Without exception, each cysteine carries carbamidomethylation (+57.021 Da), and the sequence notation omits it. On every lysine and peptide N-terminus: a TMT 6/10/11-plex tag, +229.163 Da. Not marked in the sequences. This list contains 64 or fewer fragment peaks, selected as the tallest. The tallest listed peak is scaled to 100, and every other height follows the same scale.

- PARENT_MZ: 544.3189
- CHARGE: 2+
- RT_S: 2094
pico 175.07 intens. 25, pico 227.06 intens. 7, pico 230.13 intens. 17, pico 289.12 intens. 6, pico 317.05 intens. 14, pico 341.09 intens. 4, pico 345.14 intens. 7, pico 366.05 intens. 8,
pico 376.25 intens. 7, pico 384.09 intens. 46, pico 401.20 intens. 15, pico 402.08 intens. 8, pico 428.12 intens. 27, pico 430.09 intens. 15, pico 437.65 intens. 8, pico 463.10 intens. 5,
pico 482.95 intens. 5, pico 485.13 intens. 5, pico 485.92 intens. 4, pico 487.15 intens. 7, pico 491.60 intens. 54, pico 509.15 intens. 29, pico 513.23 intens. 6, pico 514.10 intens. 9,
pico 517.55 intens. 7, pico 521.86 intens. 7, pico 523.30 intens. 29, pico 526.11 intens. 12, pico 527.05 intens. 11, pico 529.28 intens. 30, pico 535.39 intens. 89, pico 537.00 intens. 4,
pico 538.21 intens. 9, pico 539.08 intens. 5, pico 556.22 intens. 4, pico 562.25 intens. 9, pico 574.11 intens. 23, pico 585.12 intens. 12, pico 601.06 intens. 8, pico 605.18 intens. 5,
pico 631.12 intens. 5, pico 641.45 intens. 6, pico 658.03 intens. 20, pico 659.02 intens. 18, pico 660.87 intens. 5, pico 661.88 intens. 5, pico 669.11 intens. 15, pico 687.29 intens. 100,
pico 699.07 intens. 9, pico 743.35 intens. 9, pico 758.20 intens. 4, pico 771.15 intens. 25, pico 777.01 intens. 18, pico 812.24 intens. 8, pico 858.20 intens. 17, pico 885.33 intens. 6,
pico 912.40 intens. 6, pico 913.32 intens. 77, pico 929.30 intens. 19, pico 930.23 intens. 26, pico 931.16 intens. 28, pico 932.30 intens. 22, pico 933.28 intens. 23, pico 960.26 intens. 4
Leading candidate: SIGSLPER (prob. 99%)
Elemental formula: C44[13C]4H83N12[15N]O15
Monoisotopic mass: 1086.6236 Da
Precursor mass error: -0.3 ppm
Explained intensity: 47%
Cleavages seen: 6 of 7
Taxon: Mus musculus
Measured neutral mass: 1086.623 Da
Fragment matches:
175.07,y1
289.12,a1
317.05,b1
384.09,y3-NH3
401.20,y3
430.09,b2
487.15,b3
514.10,y4
535.39,precursor-H2O++
556.22,b4-H2O
574.11,b4
601.06,y5
658.03,y6
669.11,b5-H2O
687.29,b5
771.15,y7
885.33,a7
913.32,b7

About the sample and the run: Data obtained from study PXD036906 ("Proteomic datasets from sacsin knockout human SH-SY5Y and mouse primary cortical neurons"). Organism of origin: Mus musculus. Proteins were subjected to digestion with trypsin. Method used for fragmentation: CID. Expect fragment mass errors of up to 0.5 m/z.